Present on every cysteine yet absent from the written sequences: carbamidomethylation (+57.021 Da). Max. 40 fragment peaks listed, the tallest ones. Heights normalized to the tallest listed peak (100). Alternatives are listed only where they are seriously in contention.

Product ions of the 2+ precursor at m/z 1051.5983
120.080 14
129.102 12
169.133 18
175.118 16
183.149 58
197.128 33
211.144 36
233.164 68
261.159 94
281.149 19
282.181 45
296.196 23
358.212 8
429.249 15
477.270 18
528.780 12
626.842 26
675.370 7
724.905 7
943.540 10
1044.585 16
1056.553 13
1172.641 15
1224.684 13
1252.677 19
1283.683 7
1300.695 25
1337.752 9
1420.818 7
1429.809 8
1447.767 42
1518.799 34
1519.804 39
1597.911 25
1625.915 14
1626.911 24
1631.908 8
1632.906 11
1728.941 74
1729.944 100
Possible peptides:
* FLIPIAFQQTNRPVPVVY	99%
Modified residues: none | Elemental formula: C102H156N24O24 | Calculated mass: 2101.1724 Da | Share of listed intensity explained: 83% | Protein match: Extracellular matrix organizing protein FRAS1 (FRAS1, Q86XX4) | Residues whose order the peaks leave open: F1-L2, P4-I5, N11-V14, P15-V16, V17-Y18
Assigned peaks:
120.080 14 Imm-F
129.102 12 unknown
169.133 18 internal PV-CO
175.118 16 unknown
183.149 58 internal IP-CO
197.128 33 internal PV
211.144 36 internal IP
233.164 68 a2
261.159 94 b2
281.149 19 y2
282.181 45 internal PIA
296.196 23 internal VPV
358.212 8 unknown
429.249 15 internal PIAF
477.270 18 y4
528.780 12 unknown
626.842 26 unknown
675.370 7 unknown
724.905 7 unknown
943.540 10 y8
1044.585 16 y9
1056.553 13 unknown
1172.641 15 y10
1224.684 13 unknown
1252.677 19 unknown
1283.683 7 y11-NH3
1300.695 25 y11
1337.752 9 unknown
1420.818 7 unknown
1429.809 8 unknown
1447.767 42 y12
1518.799 34 y13
1519.804 39 y13 13C
1597.911 25 a14
1625.915 14 b14
1626.911 24 b14 13C
1631.908 8 unknown
1632.906 11 unknown
1728.941 74 y15
1729.944 100 y15 13C

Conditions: Organism of origin: Homo sapiens. The fragments were produced by HCD.